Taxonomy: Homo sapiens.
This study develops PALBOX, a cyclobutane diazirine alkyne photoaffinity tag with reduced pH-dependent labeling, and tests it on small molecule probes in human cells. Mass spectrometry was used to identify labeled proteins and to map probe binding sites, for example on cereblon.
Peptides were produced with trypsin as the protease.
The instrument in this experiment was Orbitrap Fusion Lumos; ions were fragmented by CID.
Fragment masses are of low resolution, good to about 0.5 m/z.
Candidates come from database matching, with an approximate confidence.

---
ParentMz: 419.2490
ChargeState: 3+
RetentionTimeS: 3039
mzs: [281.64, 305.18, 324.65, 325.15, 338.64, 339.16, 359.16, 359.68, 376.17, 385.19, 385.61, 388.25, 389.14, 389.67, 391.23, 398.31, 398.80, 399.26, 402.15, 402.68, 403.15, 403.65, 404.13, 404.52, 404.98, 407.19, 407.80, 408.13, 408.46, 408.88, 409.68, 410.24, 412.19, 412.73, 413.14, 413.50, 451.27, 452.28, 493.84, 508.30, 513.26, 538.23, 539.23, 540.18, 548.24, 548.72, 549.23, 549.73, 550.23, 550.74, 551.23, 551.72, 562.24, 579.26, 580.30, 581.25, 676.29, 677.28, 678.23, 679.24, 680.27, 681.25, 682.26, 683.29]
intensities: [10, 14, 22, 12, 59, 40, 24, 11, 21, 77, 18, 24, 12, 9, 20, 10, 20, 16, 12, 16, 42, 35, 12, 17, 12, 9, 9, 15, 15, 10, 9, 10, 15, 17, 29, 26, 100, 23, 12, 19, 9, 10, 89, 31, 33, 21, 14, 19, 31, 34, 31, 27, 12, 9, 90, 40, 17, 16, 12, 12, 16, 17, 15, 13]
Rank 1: (tmtpro)-M(ox)AGAGPK(tmtpro)
Certainty: 55%
Other candidates: something else, probability 45%
Observed mass: 1254.725 Da
What each peak is:
338.64: y4^2
403.65: b6^2
451.27: y1
548.24: y2
580.30: b3
581.25: b3+i